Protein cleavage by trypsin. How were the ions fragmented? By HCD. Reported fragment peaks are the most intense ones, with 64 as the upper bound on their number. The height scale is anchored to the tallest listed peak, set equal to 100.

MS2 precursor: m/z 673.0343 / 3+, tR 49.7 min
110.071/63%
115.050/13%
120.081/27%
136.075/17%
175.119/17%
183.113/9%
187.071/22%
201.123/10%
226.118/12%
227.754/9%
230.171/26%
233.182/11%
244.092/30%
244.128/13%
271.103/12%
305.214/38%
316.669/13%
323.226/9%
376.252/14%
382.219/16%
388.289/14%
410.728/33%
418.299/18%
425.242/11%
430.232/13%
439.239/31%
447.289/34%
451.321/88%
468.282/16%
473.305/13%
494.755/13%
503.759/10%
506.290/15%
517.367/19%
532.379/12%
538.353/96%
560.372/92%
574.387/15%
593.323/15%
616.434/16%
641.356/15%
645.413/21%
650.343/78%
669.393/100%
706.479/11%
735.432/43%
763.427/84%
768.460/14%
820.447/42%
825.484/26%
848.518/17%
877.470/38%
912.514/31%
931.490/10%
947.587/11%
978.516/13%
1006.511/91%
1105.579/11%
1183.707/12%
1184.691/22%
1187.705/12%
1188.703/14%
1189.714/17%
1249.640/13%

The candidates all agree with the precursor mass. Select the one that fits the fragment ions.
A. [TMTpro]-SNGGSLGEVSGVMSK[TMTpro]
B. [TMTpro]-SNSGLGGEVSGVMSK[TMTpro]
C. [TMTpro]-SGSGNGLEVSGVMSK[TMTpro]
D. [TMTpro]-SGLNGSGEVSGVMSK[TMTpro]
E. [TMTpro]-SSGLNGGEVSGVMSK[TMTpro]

The peptide is [TMTpro]-SNSGLGGEVSGVMSK[TMTpro] (B). Matched b and y ions by option: 12 for A, 15 for B, 12 for C, 12 for D and 13 for E.

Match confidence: firm, 99%
Labelled peaks: y1 at 451.321; y2 at 538.353; y3 at 669.393; y4 at 768.460; y5 at 825.484; y6 at 912.514; b2 at 506.290; b3 at 593.323; b4 at 650.343; b5 at 763.427; b6 at 820.447; b7 at 877.470; b8 at 1006.511; b9 at 1105.579; b11 at 1249.640; a5 at 735.432; a8 at 978.516; internal GG at 115.050; internal GE at 187.071; internal VSG-H2O at 226.118; internal GGE at 244.092; internal VSG at 244.128; whole tag at 305.214